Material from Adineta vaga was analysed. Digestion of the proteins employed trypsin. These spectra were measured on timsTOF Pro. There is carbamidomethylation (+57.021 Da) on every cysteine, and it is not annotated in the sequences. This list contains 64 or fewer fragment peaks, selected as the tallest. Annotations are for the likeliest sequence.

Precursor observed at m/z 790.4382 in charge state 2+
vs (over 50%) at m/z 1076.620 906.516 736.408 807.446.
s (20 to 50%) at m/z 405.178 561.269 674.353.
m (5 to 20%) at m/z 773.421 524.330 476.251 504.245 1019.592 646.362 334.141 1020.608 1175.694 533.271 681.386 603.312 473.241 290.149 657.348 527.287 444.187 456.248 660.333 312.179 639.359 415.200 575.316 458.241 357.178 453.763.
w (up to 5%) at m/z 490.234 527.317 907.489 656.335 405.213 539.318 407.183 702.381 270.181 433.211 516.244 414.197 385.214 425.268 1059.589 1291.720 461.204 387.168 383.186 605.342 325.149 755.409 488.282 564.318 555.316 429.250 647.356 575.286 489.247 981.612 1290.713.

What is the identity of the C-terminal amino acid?
The residue is arginine (R).

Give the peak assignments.
y2: 312.179
y3: 425.268
y4: 524.330
y5: 639.359
y6: 736.408
y7: 807.446
y8: 906.516
y8++: 453.763
y9: 1019.592
y10: 1076.620
y11: 1175.694
y12: 1290.713
y13++: 681.386
b3: 290.149
b4: 405.178
b5: 504.245
b6: 561.269
b7: 674.353
b8: 773.421
y10-NH3: 1059.589
b4-H2O: 387.168
b7-H2O: 656.335
b8-H2O: 755.409
a5: 476.251
a6: 533.271
a7: 646.362
internal VGI: 270.181
internal FAD: 334.141
internal FADV: 433.211
y12 M+1: 1291.720

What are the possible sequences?
AFADVGIVAPDVLHR
Assignment confidence: almost certain, 99%

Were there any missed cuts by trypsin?
None.